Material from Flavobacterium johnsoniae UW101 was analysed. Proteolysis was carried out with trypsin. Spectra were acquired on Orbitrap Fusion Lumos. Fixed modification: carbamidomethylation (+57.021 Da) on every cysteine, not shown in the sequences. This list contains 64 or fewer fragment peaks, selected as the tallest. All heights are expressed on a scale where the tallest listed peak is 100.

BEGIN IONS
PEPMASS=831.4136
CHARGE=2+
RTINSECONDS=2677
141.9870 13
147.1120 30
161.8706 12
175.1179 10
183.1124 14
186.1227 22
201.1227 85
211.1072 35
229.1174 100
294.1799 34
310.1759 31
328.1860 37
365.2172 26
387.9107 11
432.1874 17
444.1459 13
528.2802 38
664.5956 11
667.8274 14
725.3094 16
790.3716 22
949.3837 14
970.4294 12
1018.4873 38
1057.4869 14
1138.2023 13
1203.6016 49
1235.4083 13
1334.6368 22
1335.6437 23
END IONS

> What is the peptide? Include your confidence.
EVVMGKDLFDYAFK (secure)

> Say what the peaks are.
y1+ 147.1120 | internal-GK 186.1227 | a2+ 201.1227 | b2-H2O+ 211.1072 | b2+ 229.1174 | y2+ 294.1799 | b3-H2O+ 310.1759 | b3+ 328.1860 | y3+ 365.2172 | internal-MGKD 432.1874 | y4+ 528.2802 | y11++ 667.8274 | y6+ 790.3716 | y8+ 1018.4873 | y10+ 1203.6016 | y11+ 1334.6368 | y11+ iso1 1335.6437

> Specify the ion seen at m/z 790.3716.
What appears at m/z 790.3716 is y6+, namely the last 6 residues (FDYAFK), charge 1+.

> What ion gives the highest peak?
m/z 229.1174 corresponds to b2+, i.e. the first 2 residues (EV), charge 1+.

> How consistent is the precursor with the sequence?
Calculation gives m/z 831.4158, hence an error of -2.7 ppm.

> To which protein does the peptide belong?
Aminopeptidase N-like protein (Fjoh_1773, A5FJ10), residues 520 to 533.